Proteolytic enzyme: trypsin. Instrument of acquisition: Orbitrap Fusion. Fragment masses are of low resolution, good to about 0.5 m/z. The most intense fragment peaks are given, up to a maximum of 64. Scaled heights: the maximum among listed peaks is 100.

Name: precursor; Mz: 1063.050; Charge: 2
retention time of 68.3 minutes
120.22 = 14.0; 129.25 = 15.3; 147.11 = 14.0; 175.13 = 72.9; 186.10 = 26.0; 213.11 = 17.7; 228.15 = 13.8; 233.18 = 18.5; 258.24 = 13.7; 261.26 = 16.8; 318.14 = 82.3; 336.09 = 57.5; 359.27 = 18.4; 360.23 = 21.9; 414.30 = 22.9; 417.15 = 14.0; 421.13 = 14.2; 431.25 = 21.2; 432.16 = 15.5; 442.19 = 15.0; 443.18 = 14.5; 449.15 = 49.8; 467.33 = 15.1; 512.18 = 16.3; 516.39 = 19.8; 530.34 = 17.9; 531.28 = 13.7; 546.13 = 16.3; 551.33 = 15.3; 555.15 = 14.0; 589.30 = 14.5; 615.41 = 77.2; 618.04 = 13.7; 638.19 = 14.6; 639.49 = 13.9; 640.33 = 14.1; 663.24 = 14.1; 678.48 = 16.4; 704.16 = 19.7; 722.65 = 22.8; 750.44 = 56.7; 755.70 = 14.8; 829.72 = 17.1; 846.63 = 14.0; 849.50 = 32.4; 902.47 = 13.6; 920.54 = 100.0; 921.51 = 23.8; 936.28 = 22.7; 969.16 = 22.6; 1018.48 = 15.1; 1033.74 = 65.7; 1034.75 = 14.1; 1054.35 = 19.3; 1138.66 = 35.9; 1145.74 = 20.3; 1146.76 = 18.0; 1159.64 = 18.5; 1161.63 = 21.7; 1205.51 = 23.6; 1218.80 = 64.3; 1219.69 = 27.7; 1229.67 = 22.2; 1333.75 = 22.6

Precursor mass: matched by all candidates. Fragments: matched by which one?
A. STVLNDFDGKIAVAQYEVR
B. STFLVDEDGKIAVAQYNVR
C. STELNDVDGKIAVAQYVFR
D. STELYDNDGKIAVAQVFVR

Choose B, STFLVDEDGKIAVAQYNVR.

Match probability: 99%
Annotation:
- immonium F, 120.22
- y1, 175.13
- b3-H2O, 318.14
- b3, 336.09
- a4, 421.13
- b4-H2O, 431.25
- b4, 449.15
- b5-H2O, 530.34
- y4, 551.33
- b6, 663.24
- y6, 750.44
- y7, 849.50
- y8-H2O, 902.47
- y8, 920.54
- y8 13C, 921.51
- y17²⁺, 969.16
- y9, 1033.74
- y9 13C, 1034.75
- p-H2O²⁺, 1054.35
- y10, 1161.63
- b11, 1205.51
- y11, 1218.80
- y11 13C, 1219.69
- y12, 1333.75